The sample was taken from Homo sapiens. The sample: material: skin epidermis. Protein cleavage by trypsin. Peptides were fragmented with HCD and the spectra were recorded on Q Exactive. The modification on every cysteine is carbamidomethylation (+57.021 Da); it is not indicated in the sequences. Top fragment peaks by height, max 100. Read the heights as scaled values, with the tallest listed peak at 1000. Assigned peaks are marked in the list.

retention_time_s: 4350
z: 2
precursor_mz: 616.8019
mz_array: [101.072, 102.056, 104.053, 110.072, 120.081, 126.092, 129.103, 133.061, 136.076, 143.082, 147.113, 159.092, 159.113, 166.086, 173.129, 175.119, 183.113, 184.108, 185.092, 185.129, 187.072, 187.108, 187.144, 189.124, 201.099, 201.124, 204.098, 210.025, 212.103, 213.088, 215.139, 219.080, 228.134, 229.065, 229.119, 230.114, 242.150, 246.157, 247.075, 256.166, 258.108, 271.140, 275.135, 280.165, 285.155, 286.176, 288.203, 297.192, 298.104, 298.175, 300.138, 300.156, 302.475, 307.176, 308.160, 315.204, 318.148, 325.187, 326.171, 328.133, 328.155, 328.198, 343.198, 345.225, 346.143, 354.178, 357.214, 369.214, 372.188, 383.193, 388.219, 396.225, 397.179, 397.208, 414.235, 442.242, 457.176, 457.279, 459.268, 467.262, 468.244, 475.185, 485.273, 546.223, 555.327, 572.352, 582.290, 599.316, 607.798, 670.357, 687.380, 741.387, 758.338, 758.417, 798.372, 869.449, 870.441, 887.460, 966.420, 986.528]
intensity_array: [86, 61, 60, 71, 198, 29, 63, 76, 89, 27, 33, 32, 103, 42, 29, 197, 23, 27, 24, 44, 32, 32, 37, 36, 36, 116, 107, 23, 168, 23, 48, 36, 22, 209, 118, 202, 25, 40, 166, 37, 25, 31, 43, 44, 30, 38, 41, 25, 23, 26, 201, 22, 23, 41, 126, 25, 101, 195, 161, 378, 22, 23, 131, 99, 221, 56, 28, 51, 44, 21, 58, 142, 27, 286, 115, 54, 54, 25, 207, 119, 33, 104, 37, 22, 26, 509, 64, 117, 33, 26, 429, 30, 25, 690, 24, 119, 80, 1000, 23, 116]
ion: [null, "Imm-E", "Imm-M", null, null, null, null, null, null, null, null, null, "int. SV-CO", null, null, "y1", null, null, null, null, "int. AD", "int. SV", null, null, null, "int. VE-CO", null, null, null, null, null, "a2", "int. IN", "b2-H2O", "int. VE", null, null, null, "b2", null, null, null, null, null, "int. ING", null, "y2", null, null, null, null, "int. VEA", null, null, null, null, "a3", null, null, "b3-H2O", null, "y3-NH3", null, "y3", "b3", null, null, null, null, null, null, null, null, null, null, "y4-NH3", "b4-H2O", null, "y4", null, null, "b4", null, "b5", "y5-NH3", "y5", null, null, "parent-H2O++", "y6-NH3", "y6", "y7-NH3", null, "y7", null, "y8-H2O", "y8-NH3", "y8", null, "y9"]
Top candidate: [Formyl]-MSVEADINGLR, probability 85%
Formula: C50H85N15O19S; Calculated monoisotopic mass: 1231.5867 Da; Mass error: +2.1 ppm; Matched intensity: 57%; Backbone bonds with an ion: 9 of 10; Observed mass: 1231.589 Da; Residues whose order the peaks leave open: M1-S2